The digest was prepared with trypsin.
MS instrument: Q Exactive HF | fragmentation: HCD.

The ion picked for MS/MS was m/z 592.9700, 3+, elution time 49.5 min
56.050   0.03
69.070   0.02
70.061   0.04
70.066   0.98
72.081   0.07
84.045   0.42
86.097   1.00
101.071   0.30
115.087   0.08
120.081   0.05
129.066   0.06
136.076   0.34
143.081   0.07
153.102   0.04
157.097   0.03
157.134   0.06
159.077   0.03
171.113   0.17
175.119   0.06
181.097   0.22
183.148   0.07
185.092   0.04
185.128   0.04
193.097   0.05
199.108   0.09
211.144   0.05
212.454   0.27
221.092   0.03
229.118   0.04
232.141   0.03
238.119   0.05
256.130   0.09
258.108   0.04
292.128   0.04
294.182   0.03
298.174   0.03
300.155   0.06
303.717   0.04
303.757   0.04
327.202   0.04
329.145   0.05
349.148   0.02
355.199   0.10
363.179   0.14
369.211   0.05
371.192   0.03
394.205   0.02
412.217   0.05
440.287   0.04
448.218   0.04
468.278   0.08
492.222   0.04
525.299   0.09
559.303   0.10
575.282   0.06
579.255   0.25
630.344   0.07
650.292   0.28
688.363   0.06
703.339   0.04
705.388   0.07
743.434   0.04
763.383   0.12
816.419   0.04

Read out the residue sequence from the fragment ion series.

The neutral mass of the precursor (m/z 592.9700, 3+) is 1775.888 Da.

The y-ion series, read from the C-terminus, with a start of 19.018 (water plus a proton):
y1 175.119: +156.101 = R
y2 232.141: +57.022 = G
y3 363.179: +131.038 = M
y4 492.222: +129.043 = E
y5 579.255: +87.033 = S
y6 650.292: +71.037 = A
y7 763.383: +113.091 = L/I
From the last y ion to the whole peptide (MH+): 1013.51 = an unresolved gap

b ions in order from the N-terminus, measured from a proton (1.007):
b2 211.144: +210.137 = maybe L/I + P; order not shown
b3 298.174: +87.030 = S
b4 369.211: +71.037 = A
b5 468.278: +99.067 = V
b6 525.299: +57.021 = G
b7 688.363: +163.064 = Y
b8 816.419: +128.056 = Q

Joining the ladders at b 816.419 and y 763.383: 198.10 = maybe P + T; order not shown

Result: <210.137>SAVGYQ<198.10>LASEMGR, incomplete where a mass is shown. Leu and Ile weigh the same, so both are written L.

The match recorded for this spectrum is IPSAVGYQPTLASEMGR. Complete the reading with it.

210.137: IP, 210.137 by calculation
198.10: PT, 198.100 by calculation
Its calculated mass is 1775.888 Da, and the precursor gives 1775.888.

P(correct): 99%
Peak identities:
70.066 → imm(P)
72.081 → imm(V)
84.045 → imm(E-H2O)
86.097 → imm(L/I)
101.071 → imm(Q)
136.076 → imm(Y)
157.097 → internal VG
157.134 → internal LA-CO
159.077 → internal SA
171.113 → internal AV
175.119 → y1
181.097 → internal PT-H2O
183.148 → a2
185.092 → internal PS
185.128 → internal LA
193.097 → internal GY-CO
199.108 → internal PT
211.144 → b2
221.092 → internal GY
232.141 → y2
238.119 → internal PSA-H2O
256.130 → internal PSA
292.128 → internal YQ
298.174 → b3
349.148 → internal GYQ
355.199 → internal PSAV
363.179 → y3
369.211 → b4
412.217 → internal PSAVG
440.287 → a5
448.218 → internal VGYQ
468.278 → b5
492.222 → y4
525.299 → b6
575.282 → internal PSAVGY
579.255 → y5
650.292 → y6
688.363 → b7
763.383 → y7
816.419 → b8